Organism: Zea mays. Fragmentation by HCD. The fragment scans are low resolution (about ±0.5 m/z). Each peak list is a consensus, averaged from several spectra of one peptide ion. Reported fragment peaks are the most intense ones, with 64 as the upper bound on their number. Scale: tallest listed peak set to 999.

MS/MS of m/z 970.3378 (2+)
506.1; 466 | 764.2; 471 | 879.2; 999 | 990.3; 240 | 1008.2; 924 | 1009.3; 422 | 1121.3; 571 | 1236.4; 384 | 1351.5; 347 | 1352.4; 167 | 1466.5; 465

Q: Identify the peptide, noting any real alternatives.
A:
* GGDDEDDDLEDEEDDEK (0.99)

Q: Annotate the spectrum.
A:
506.1 → y4
764.2 → y6
879.2 → y7
990.3 → y8-H2O
1008.2 → y8
1009.3 → y8 isotope
1121.3 → y9
1236.4 → y10
1351.5 → y11
1352.4 → y11 isotope
1466.5 → y12

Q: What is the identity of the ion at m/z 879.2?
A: The signal at m/z 879.2 corresponds to y7, namely the last 7 residues (DEEDDEK), charge 1+.

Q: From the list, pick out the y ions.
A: y4, y6, y7, y8, y9, y10, y11 and y12.

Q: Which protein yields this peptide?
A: Calreticulin (CRT, Q9SP22), residues 380 to 396.

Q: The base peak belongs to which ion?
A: The ion y7 accounts for m/z 879.2: the last 7 residues (DEEDDEK), charge 1+.